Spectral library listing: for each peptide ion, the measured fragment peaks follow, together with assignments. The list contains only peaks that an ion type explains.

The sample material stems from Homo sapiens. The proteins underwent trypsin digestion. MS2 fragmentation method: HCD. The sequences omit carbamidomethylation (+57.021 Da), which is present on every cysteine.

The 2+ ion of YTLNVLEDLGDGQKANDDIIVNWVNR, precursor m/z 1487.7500
m/z 175.119 (I 24) (y1)
m/z 186.123 (I 12) (internal NV-28)
m/z 214.118 (I 19) (internal NV)
m/z 228.134 (I 24) (internal LN)
m/z 237.122 (I 19) (a2)
m/z 247.107 (I 20) (b2-18)
m/z 265.118 (I 27) (b2)
m/z 272.134 (I 11) (y2-17)
m/z 289.161 (I 39) (y2)
m/z 327.201 (I 27) (internal LNV)
m/z 329.181 (I 21) (internal TLN)
m/z 360.190 (I 33) (b3-18)
m/z 388.228 (I 29) (y3)
m/z 400.197 (I 10) (internal VNW)
m/z 428.250 (I 29) (internal TLNV)
m/z 492.243 (I 68) (b4)
m/z 563.317 (I 31) (a5)
m/z 573.302 (I 20) (b5-18)
m/z 591.311 (I 56) (b5)
m/z 671.322 (I 19) (y5-17)
m/z 687.371 (I 11) (b6-17)
m/z 688.350 (I 83) (y5)
m/z 704.395 (I 14) (b6)
m/z 770.397 (I 12) (y6-17)
m/z 787.418 (I 67) (y6)
m/z 833.436 (I 11) (b7)
m/z 834.425 (I 9) (y14-17^2)
m/z 900.501 (I 55) (y7)
m/z 930.449 (I 11) (b8-18)
m/z 948.460 (I 16) (b8)
m/z 1005.497 (I 9) (y18-17^2)
m/z 1013.583 (I 83) (y8)
m/z 1014.014 (I 11) (y18^2)
m/z 1014.510 (I 16) (y18^2 isotope)
m/z 1071.519 (I 14) (y19^2)
m/z 1128.616 (I 60) (y9)
m/z 1192.585 (I 17) (y21^2)
m/z 1243.634 (I 27) (y10)
m/z 1340.645 (I 10) (y11-17)
m/z 1357.682 (I 53) (y11)
m/z 1411.691 (I 9) (y12-17)
m/z 1428.722 (I 100) (y12)
m/z 1478.733 (I 11) (parent-18^2)
m/z 1479.236 (I 33) (parent-17^2)
m/z 1556.811 (I 41) (y13)
m/z 1684.856 (I 14) (y14)
m/z 1724.853 (I 11) (y15-17)
m/z 1741.892 (I 94) (y15)
m/z 1913.937 (I 46) (y17)
Match confidence: very strong, 99%

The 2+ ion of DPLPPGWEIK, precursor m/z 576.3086
m/z 102.055 (I 3) (imm. E)
m/z 129.102 (I 7) (y1-18)
m/z 130.086 (I 4) (y1-17)
m/z 147.113 (I 7) (y1)
m/z 159.091 (I 2) (imm. W)
m/z 183.149 (I 4) (internal PL-28)
m/z 185.092 (I 19) (a2)
m/z 211.144 (I 3) (internal PL)
m/z 213.087 (I 42) (b2)
m/z 260.197 (I 6) (y2)
m/z 308.160 (I 10) (b3-18)
m/z 326.171 (I 15) (b3)
m/z 365.200 (I 3) (y6^2)
m/z 413.726 (I 26) (y7^2)
m/z 423.222 (I 2) (b4)
m/z 438.215 (I 3) (internal PPGW)
m/z 470.204 (I 6) (internal PGWE)
m/z 558.288 (I 4) (y4-17)
m/z 567.256 (I 10) (internal PPGWE)
m/z 583.286 (I 2) (internal PGWEI)
m/z 632.341 (I 4) (y5)
m/z 680.340 (I 6) (internal PPGWEI)
m/z 729.393 (I 25) (y6)
m/z 808.436 (I 6) (y7-18)
m/z 826.446 (I 100) (y7)
m/z 939.530 (I 5) (y8)
Match confidence: very strong, 99%

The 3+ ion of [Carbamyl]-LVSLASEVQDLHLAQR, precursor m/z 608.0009
m/z 129.102 (I 100) (a1)
m/z 157.097 (I 92) (b1)
m/z 173.128 (I 52) (internal SL-28)
m/z 175.119 (I 24) (y1)
m/z 183.113 (I 5) (internal SL-18)
m/z 185.128 (I 7) (internal LA)
m/z 187.107 (I 9) (internal VS)
m/z 189.087 (I 10) (internal SE-28)
m/z 201.123 (I 39) (internal SL)
m/z 217.081 (I 20) (internal SE)
m/z 229.118 (I 6) (internal EV)
m/z 251.149 (I 7) (internal LH)
m/z 256.165 (I 44) (b2)
m/z 270.108 (I 29) (internal ASE-18)
m/z 272.160 (I 20) (internal SLA)
m/z 282.181 (I 34) (internal VSL-18)
m/z 288.118 (I 18) (internal ASE)
m/z 300.191 (I 9) (internal VSL)
m/z 303.177 (I 17) (y2)
m/z 312.682 (I 6) (y5^2)
m/z 316.149 (I 12) (internal SEV)
m/z 325.186 (I 65) (b3-18)
m/z 343.160 (I 10) (internal VQD)
m/z 343.197 (I 15) (b3)
m/z 359.191 (I 9) (internal SLAS)
m/z 369.224 (I 5) (y6^2)
m/z 374.214 (I 42) (y3)
m/z 387.186 (I 9) (internal ASEV)
m/z 438.270 (I 20) (b4-18)
m/z 481.761 (I 9) (y8-18^2)
m/z 482.252 (I 17) (y8-17^2)
m/z 487.297 (I 49) (y4)
m/z 490.764 (I 10) (y8^2)
m/z 540.299 (I 28) (y9^2)
m/z 596.314 (I 7) (y10-17^2)
m/z 604.819 (I 9) (y10^2)
m/z 624.356 (I 67) (y5)
m/z 648.338 (I 24) (y11^2)
m/z 674.852 (I 13) (y12-18^2)
m/z 683.856 (I 30) (y12^2)
m/z 737.440 (I 48) (y6)
m/z 740.394 (I 6) (y13^2)
m/z 740.896 (I 8) (y13^2 isotope)
m/z 774.907 (I 7) (y14-18^2)
m/z 783.914 (I 19) (y14^2)
m/z 833.448 (I 15) (y15^2)
m/z 852.467 (I 72) (y7)
m/z 962.514 (I 6) (y8-18)
m/z 963.500 (I 14) (y8-17)
m/z 980.526 (I 73) (y8)
m/z 1079.592 (I 38) (y9)
m/z 1208.634 (I 13) (y10)
m/z 1295.665 (I 26) (y11)
m/z 1366.706 (I 16) (y12)
Match confidence: very strong, 99%